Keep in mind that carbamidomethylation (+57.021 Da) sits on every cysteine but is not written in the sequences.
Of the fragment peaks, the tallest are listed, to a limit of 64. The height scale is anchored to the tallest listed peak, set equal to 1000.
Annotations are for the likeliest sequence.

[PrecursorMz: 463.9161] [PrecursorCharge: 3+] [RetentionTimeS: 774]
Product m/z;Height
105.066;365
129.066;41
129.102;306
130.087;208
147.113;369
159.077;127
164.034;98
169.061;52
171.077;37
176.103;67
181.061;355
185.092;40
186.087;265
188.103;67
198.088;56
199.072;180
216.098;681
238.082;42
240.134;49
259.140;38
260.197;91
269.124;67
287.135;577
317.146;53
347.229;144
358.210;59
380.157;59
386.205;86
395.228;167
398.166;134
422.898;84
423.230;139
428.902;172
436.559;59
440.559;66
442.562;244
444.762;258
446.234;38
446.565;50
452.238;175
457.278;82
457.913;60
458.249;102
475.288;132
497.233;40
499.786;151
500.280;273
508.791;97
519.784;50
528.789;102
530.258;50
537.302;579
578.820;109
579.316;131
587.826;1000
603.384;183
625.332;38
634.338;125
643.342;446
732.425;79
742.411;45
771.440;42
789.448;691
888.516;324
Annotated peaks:
- 129.102: y1-H2O+
- 130.087: y1-NH3+
- 147.113: y1+
- 159.077: TG internal
- 186.087: GQ internal
- 188.103: a2+
- 198.088: b2-H2O+
- 199.072: b2-NH3+
- 216.098: b2+
- 260.197: y2+
- 269.124: QTG-H2O internal
- 287.135: QTG internal
- 317.146: b3+
- 347.229: y3+
- 386.205: EKQ internal
- 395.228: y7++
- 444.762: y8++
- 457.278: y4-H2O+
- 457.913: p-H2O+++
- 475.288: y4+
- 499.786: y9-H2O++
- 500.280: y9-NH3++
- 508.791: y9++
- 528.789: y10-NH3++
- 537.302: y10++
- 578.820: y11-H2O++
- 579.316: y11-NH3++
- 587.826: y11++
- 603.384: y5+
- 643.342: y12-NH3++
- 732.425: y6+
- 771.440: y7-H2O+
- 789.448: y7+
- 888.516: y8+
Putative peptide: SQTGQVGEKQSLK
Estimated probability: 0.99
Bond coverage: 11 of 12

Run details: Sample details: run type: standard. Spectra were acquired by HCD fragmentation. The sample consists of synthetic peptides.